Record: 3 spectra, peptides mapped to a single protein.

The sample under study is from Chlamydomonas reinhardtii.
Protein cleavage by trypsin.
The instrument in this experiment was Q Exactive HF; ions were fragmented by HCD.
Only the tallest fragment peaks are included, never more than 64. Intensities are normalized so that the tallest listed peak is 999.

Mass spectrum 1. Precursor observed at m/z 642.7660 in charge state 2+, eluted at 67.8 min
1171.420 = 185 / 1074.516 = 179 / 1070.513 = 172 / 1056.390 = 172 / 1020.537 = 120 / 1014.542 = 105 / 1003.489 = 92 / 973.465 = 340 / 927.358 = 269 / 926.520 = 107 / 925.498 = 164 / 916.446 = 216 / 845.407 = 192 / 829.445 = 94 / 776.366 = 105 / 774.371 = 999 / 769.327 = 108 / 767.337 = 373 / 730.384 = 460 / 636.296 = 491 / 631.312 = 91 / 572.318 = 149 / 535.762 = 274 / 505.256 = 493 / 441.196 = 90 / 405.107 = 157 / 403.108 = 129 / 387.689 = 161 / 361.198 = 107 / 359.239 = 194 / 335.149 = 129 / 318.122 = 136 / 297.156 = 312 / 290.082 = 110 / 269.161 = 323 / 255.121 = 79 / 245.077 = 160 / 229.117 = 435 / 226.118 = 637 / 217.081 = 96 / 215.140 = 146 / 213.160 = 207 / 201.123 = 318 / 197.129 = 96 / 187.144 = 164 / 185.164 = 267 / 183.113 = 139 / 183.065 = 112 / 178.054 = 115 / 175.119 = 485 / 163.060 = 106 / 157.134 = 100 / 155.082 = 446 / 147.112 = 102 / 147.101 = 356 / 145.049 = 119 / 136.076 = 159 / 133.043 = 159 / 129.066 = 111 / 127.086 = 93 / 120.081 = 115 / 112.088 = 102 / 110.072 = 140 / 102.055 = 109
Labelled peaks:
505.26,y4
636.30,y5
175.12,y1
229.12,b2
767.34,y6
201.12,a2
927.36,y7
1171.42,y9
1056.39,y8
133.04,C(cam) immonium
405.11,internal DEC[Carbamidomethyl]
318.12,y2-NH3
335.15,y2
102.06,E immonium
112.09,R-NH3 immonium
Call: LDEC[Carbamidomethyl]MMGLC[Carbamidomethyl]R - near certain
Probable co-eluting peptide: LTPGAAPC[Carbamidomethyl]GVWR/2 at m/z 642.83, with b2 215.14, y2 361.20, y6 774.37, y7 845.41, y8 916.45, y9 973.47, y10 1070.51

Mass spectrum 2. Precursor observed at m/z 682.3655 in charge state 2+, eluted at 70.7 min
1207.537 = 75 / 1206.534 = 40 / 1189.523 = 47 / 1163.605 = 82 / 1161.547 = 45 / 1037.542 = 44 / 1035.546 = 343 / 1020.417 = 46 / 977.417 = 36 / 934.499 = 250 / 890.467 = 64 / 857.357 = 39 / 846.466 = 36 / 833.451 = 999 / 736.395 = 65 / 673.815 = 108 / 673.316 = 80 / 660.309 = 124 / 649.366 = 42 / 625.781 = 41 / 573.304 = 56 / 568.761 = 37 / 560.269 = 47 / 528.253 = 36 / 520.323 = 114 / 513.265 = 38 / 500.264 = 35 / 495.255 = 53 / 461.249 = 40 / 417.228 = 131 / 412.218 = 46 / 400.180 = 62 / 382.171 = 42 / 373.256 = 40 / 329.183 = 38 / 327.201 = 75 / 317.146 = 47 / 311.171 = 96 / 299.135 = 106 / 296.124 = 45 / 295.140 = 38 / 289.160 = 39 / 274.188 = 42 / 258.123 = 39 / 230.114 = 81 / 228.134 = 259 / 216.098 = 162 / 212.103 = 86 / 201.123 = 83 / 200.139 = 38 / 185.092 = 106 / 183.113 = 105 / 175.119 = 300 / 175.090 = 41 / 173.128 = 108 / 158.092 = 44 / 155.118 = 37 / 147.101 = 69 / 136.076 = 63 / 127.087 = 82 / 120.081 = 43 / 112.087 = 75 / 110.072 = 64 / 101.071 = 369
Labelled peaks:
833.45,y7
101.07,Q immonium
1035.55,y9
175.12,y1
934.50,y8
216.10,internal SQ
417.23,y7^2
520.32,y4
173.13,a2
299.14,internal SQT-H2O
185.09,internal PS
183.11,b2-H2O
311.17,b3-H2O
212.10,internal QT-H2O
201.12,b2
1163.61,y10
230.11,internal QT
112.09,R-NH3 immonium
736.40,y6
573.30,y10-H2O^2
560.27,internal PSEFV
317.15,internal SQT
412.22,b4-H2O
158.09,y1-NH3
120.08,F immonium
649.37,y5
274.19,y2
373.26,y3
329.18,b3
513.27,b5-H2O
Call: LSQTTPSEFVVR - near certain

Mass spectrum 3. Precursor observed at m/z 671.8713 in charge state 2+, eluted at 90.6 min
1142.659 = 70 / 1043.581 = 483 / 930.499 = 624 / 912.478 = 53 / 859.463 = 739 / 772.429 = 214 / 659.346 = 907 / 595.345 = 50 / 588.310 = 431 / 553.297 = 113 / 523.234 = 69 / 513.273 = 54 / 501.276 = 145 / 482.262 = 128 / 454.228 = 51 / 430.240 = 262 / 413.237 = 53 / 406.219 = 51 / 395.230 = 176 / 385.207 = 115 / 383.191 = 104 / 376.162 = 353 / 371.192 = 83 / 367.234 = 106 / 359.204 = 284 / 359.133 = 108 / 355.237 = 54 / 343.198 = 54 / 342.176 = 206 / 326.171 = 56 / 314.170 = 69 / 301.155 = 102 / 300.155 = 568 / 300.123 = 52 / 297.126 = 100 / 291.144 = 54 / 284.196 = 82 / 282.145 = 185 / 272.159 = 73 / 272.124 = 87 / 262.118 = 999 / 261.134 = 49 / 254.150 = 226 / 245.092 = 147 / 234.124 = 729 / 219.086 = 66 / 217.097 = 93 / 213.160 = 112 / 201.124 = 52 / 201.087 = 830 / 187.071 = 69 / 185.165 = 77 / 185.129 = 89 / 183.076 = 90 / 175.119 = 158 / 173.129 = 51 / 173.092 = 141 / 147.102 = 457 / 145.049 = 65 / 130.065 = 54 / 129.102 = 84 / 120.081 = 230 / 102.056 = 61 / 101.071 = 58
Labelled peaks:
659.35,y7
201.09,b2
859.46,y9
930.50,y10
300.16,b3
1043.58,y11
588.31,y6
359.20,y3
430.24,y4
772.43,y8
342.18,y3-NH3
282.15,b3-H2O
395.23,b4-H2O
175.12,y1
501.28,y5
173.09,a2
553.30,b6-H2O
213.16,internal VL
183.08,b2-H2O
185.13,internal LA
284.20,internal AVL
185.17,internal VL-CO
272.16,a3
1142.66,y12
102.06,a1
355.24,internal AVLA
343.20,internal ASIA
413.24,b4
201.12,internal SI
173.13,internal SI-CO
Call: EAVLASIASAAPSR - near certain

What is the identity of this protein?
Uncharacterized protein (CHLRE_06g308650v5, A0A2K3DRI4).

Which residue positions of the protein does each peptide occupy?
EAVLASIASAAPSR (227-240), LSQTTPSEFVVR (687-698), LDECMMGLCR (759-768).

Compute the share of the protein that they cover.
That is 36 of 940 residues, so 4%.